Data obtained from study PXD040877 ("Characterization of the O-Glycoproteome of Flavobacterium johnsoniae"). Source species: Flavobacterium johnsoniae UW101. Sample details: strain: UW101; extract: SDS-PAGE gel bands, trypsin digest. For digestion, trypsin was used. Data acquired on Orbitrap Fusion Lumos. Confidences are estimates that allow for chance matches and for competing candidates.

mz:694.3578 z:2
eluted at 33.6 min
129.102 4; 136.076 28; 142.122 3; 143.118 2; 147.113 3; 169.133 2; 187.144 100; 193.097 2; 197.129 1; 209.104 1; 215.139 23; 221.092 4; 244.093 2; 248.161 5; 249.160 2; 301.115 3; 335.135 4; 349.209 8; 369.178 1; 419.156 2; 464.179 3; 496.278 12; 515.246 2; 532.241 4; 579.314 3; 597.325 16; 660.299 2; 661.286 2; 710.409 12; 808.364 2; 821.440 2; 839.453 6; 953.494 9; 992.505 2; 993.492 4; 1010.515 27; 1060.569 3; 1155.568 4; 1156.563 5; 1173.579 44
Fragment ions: [(147.113, "y(1)"), (248.161, "y(2)"), (349.209, "y(3)"), (496.278, "y(4)"), (597.325, "y(5)"), (710.409, "y(6)"), (839.453, "y(7)"), (953.494, "y(8)"), (1010.515, "y(9)"), (1173.579, "y(10)"), (215.139, "b(2)"), (129.102, "y(1)-H2O"), (579.314, "y(5)-H2O"), (821.440, "y(7)-H2O"), (992.505, "y(9)-H2O"), (993.492, "y(9)-NH3"), (1155.568, "y(10)-H2O"), (1156.563, "y(10)-NH3"), (197.129, "b(2)-H2O"), (532.241, "b(5)-NH3"), (660.299, "b(6)-H2O"), (661.286, "b(6)-NH3"), (187.144, "a(2)"), (193.097, "internal YG-CO"), (221.092, "internal YG"), (244.093, "internal NE"), (301.115, "internal GNE"), (335.135, "internal YGN"), (464.179, "internal YGNE"), (136.076, "imm. Y")]
Match: TIYGNELTFTTK
Match probability: 0.99
Alternatives: nothing close
PTMs: none
Precursor mass error: -1.5 ppm
Share of listed intensity explained: 95%
Backbone bonds with an ion: 10 of 11
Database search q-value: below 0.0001
Species: Flavobacterium johnsoniae
Measured neutral mass: 1386.701 Da